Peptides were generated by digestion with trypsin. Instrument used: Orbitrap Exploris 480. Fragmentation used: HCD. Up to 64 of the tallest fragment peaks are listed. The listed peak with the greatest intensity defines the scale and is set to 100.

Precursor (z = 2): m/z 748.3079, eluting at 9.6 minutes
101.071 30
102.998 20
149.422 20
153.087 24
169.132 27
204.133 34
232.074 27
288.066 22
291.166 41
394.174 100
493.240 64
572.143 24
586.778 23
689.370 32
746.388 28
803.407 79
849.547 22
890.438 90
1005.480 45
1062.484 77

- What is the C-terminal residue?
  K = lysine.

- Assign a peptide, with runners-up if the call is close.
  DSCQGDSGGPVVCSGK
Confidence: 99%

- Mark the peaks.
  immonium Q: 101.071
y2: 204.133
CQ internal: 232.074
b3-H2O: 288.066
y3: 291.166
y4: 394.174
y5: 493.240
y13-H2O²⁺: 586.778
y7: 689.370
y8: 746.388
y9: 803.407
y10: 890.438
y11: 1005.480
y12: 1062.484

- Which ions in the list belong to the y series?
  y2, y3, y4, y5, y7, y8, y9, y10, y11 and y12.

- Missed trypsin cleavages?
  None present.

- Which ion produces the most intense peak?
  The ion y4 gives the peak at m/z 394.174; it corresponds to the last 4 residues (CSGK), charge 1+.